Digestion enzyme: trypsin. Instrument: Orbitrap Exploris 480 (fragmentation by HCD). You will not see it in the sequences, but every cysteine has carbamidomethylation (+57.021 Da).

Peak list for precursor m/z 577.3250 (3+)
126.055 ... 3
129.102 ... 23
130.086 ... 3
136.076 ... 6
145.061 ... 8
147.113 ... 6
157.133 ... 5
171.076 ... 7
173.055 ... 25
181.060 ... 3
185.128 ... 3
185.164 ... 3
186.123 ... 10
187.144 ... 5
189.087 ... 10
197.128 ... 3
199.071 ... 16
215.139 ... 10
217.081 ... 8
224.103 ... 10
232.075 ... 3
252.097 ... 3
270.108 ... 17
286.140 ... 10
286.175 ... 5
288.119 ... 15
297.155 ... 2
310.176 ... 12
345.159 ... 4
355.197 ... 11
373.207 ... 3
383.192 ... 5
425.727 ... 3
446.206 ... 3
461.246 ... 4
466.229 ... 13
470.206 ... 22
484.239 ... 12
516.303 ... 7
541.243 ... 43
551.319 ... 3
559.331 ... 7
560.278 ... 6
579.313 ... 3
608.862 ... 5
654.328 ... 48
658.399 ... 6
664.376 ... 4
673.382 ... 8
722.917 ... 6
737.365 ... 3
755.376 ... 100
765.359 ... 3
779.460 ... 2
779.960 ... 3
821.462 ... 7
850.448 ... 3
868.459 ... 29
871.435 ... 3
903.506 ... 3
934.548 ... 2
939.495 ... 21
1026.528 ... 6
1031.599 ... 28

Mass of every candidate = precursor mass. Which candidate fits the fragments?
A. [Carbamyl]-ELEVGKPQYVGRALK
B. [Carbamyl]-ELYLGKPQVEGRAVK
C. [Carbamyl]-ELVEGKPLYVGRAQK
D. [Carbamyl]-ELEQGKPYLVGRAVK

Best fit: C

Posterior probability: 90%
Marked peaks: y1-H2O at 129.102, y1-NH3 at 130.086, Y immonium at 136.076, a1 at 145.061, y1 at 147.113, b1 at 173.055, b2 at 286.140, y9++ at 516.303, y5 at 559.331, y11++ at 608.862, y6 at 658.399, y12-H2O++ at 664.376, y12++ at 673.382, y13++ at 722.917, y14++ at 779.460, y14++ isotope at 779.960, y7 at 821.462, y8 at 934.548, y9 at 1031.599